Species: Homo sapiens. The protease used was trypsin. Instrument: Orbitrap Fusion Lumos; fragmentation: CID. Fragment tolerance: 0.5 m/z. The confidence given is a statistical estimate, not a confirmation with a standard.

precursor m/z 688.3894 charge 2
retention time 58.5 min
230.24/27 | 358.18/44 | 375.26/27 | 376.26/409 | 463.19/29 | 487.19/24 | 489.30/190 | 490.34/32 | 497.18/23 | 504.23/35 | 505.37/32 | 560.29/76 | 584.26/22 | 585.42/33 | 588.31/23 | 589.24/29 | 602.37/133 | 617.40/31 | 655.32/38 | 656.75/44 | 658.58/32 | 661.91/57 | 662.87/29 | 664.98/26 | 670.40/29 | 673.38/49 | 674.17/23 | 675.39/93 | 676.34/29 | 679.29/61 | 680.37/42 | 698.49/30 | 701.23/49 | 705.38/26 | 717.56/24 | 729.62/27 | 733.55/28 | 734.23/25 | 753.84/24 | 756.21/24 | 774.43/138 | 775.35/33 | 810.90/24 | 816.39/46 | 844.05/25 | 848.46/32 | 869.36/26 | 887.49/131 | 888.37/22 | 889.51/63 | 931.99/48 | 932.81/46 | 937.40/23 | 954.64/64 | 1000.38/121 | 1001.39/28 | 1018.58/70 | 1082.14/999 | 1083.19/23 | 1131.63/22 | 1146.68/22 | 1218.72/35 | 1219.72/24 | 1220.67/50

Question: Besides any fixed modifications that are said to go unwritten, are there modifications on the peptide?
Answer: Yes. Reportable: a TMT 6/10/11-plex tag on K10.

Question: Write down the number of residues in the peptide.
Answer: Length: 10 residues.

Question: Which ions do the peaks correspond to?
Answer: [(376.26, "y1"), (489.30, "y2"), (774.43, "y5"), (602.37, "b5"), (887.49, "b8"), (1000.38, "b9"), (675.39, "y4"), (560.29, "y3"), (1018.58, "y7"), (889.51, "y6"), (701.23, "b6"), (816.39, "b7"), (358.18, "b3"), (775.35, "y5+i"), (490.34, "y2+i"), (676.34, "y4+i"), (1001.39, "b9+i"), (869.36, "b8-H2O"), (487.19, "b4"), (888.37, "b8+i"), (1131.63, "y8"), (584.26, "b5-H2O")]

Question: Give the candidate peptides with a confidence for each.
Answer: MLIEDVDALK[TMT6plex] (firm, 99%)

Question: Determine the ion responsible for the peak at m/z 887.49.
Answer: That peak, m/z 887.49, is b8: the first 8 residues (MLIEDVDA), charge 1+.

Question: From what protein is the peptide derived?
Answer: RNA-binding protein 27 (RBM27, Q9P2N5), residues 1 to 10.

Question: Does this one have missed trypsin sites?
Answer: None were missed.